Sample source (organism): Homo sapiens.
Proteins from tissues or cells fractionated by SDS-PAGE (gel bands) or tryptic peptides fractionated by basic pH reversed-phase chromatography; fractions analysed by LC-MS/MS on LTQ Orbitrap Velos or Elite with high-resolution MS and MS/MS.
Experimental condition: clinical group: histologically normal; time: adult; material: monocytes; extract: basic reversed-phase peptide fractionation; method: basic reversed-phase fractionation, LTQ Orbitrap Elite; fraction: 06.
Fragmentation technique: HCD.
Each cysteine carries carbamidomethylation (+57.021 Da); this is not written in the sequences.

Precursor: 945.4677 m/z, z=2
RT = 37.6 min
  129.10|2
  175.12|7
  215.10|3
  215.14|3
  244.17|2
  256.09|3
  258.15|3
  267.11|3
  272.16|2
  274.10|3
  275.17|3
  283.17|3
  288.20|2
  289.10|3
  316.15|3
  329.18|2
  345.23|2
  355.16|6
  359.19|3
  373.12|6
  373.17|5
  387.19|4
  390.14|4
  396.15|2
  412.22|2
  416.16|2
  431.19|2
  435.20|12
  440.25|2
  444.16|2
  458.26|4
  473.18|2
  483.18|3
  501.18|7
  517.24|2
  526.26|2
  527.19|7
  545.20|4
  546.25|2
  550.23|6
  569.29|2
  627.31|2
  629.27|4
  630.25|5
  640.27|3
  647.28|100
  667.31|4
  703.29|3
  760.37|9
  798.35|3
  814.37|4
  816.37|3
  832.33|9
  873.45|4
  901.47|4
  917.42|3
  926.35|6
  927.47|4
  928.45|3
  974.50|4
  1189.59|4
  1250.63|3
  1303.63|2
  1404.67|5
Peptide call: VDTGITNSQTLIPDCQK, probability 99%
Formula: C78H132N22O30S; Monoisotopic mass: 1888.9200 Da; Intensity explained: 66%; Backbone bonds with an ion: 13 of 16; From protein: Nibrin (NBN, O60934); Location: 271-287; Species: Homo sapiens; Order not shown by the fragments: V1-D2, S8-Q9, Q16-K17
Fragment matches: {"y1-H2O": 129.10, "b2": 215.10, "IT internal": 215.14, "DTG-H2O internal": 256.09, "y2-NH3": 258.15, "TGI internal": 272.16, "DTG internal": 274.10, "y2": 275.17, "CQ internal": 289.10, "b3": 316.15, "ITN internal": 329.18, "b4-H2O": 355.16, "PDC internal": 373.12, "b4": 373.17, "DTGI internal": 387.19, "TNSQ internal": 431.19, "y3": 435.20, "PDCQ internal": 501.18, "y4": 550.23, "b6-H2O": 569.29, "y5-H2O": 629.27, "y5-NH3": 630.25, "y5": 647.28, "y6": 760.37, "y7": 873.45, "y8": 974.50, "y10": 1189.59, "y11": 1303.63, "y12": 1404.67}